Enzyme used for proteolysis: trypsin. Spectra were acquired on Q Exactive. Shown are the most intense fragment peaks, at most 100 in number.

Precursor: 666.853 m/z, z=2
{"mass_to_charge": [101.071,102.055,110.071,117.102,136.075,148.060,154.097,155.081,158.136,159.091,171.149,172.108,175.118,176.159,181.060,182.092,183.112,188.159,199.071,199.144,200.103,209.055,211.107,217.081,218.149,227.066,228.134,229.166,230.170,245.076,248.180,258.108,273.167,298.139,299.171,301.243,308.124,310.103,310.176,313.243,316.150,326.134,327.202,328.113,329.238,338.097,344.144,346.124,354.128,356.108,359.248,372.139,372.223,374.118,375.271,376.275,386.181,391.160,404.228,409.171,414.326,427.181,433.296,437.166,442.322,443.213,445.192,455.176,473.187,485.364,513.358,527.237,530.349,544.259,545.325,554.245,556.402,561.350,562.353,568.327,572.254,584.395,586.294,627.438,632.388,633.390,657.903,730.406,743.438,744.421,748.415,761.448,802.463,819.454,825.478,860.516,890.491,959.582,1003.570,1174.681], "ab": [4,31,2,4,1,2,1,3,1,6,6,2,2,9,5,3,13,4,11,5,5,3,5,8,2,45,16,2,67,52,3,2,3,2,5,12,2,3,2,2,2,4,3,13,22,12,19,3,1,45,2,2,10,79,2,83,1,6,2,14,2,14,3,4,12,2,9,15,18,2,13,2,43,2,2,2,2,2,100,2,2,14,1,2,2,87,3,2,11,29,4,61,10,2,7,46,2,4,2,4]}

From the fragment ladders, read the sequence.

A precursor at m/z 666.853 with charge 2+ means a neutral mass of 1331.691 Da.

y series, C-terminal residue first, counted from water plus a proton (19.018):
y1 376.275: +357.257 = K(+229.16)
y2 562.353: +186.078 = W
y3 633.390: +71.037 = A
y4 761.448: +128.058 = Q
y5 860.516: +99.068 = V
y6 959.582: +99.066 = V
Last y ion to MH+: 373.12 = a gap, left open

The b series goes from the N-terminus, and its starting value is a proton (1.007):
b2 245.076: +244.069 = a gap that could be D + E, or M(+15.99) + P
b3 374.118: +129.042 = E
b4 473.187: +99.069 = V
b5 572.254: +99.067 = V

Putting the steps together: [244.069 Da]EVVQAWK[+229.1629]. This is not a full sequence.

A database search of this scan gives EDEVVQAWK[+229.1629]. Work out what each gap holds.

244.069: ED, 244.070 by calculation
Peptide mass: 1331.692 Da (calculated).

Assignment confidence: 99%
Peak annotations:
mz,ion
562.353,y2
633.390,y3
376.275,y1
374.118,b3
230.170,cleaved tag
761.448,y4
245.076,b2
860.516,y5
227.066,b2-H2O
356.108,b3-H2O
102.055,a1
744.421,y4-NH3
344.144,DEV internal
473.187,b4
228.134,VQ internal
455.176,b4-H2O
743.438,y4-H2O
445.192,a4
217.081,a2
159.091,imm W
171.149,VV-CO internal
299.171,VQA internal
199.144,VV internal
200.103,QA internal
101.071,imm Q
959.582,y6
326.134,DEV-H2O internal
346.124,a3
327.202,VVQ internal
545.325,y2-NH3
544.259,a5
172.108,QA-CO internal
359.248,y1-NH3
443.213,DEVV internal
572.254,b5
554.245,b5-H2O
386.181,QAW internal